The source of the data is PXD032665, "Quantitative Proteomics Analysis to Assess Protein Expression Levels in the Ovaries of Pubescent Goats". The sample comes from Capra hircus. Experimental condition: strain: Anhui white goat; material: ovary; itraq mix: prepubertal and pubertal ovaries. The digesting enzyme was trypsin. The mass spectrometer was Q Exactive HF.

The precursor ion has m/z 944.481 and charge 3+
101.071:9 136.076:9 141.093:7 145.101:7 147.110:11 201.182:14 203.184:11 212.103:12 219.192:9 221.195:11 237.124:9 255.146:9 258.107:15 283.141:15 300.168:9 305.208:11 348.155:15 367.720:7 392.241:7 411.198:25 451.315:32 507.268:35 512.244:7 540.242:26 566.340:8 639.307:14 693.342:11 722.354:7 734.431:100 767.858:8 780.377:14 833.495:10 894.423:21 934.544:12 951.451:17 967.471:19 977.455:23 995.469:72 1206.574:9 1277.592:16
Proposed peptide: (itraq8)-SDWSGGTPGGAQEVTYTVPADK(itraq8)
Conf.: 99%
Intensity explained: 70%; Bonds covered: 13 of 21; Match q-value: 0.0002; Order not fixed by the main ion series: P8-G10, Q12-Y16, P19-A20
Matched peaks:
101.071 9 imm. Q
136.076 9 imm. Y
141.093 7 ?
145.101 7 ?
147.110 11 ?
201.182 14 ?
203.184 11 ?
212.103 12 int PGG
219.192 9 ?
221.195 11 ?
237.124 9 ?
255.146 9 ?
258.107 15 int QE
283.141 15 ?
300.168 9 ?
305.208 11 tag ion
348.155 15 ?
367.720 7 y4++
392.241 7 b1
411.198 25 int PGGAQ
451.315 32 y1
507.268 35 b2
512.244 7 ?
540.242 26 ?
566.340 8 y2
639.307 14 ?
693.342 11 b3
722.354 7 ?
734.431 100 y4
767.858 8 ?
780.377 14 b4
833.495 10 y5
894.423 21 b6
934.544 12 y6
951.451 17 ?
967.471 19 a7
977.455 23 b7-H2O
995.469 72 b7
1206.574 9 b10
1277.592 16 b11